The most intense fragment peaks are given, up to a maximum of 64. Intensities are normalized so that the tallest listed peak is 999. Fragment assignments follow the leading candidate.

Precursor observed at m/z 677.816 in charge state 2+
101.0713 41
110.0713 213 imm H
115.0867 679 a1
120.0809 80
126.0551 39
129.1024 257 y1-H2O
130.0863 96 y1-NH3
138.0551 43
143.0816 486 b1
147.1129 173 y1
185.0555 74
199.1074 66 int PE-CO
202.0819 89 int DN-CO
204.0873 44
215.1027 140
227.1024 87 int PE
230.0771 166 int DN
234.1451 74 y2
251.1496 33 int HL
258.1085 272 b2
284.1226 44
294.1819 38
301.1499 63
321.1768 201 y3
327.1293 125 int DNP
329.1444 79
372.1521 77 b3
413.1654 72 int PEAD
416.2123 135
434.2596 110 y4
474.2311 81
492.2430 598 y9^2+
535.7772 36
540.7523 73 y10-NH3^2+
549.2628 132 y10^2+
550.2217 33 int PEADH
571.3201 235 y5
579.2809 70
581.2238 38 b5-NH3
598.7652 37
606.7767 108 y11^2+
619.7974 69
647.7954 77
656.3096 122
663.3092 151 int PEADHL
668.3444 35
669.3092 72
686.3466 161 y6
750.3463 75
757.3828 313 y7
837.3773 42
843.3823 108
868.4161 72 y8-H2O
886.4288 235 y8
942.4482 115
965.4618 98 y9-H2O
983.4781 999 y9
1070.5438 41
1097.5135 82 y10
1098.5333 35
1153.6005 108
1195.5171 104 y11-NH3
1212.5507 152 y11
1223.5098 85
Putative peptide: (+43.01)-VDNPEADHLSSK, very strong, 99%
Mods: carbamylation on the N-terminus
Bond coverage: 11 of 11
Protein's organism: Homo sapiens
Neutral mass: 1353.617 Da
Order not fixed by the main ion series: none

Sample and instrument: Biological source: Homo sapiens. The sample: strain: U2OS; treatment: hydroxyurea; time: 24 h; extract: His10-SUMO-2 conjugate purification (denaturing). Enzymatic digestion was performed using trypsin. These are HCD spectra.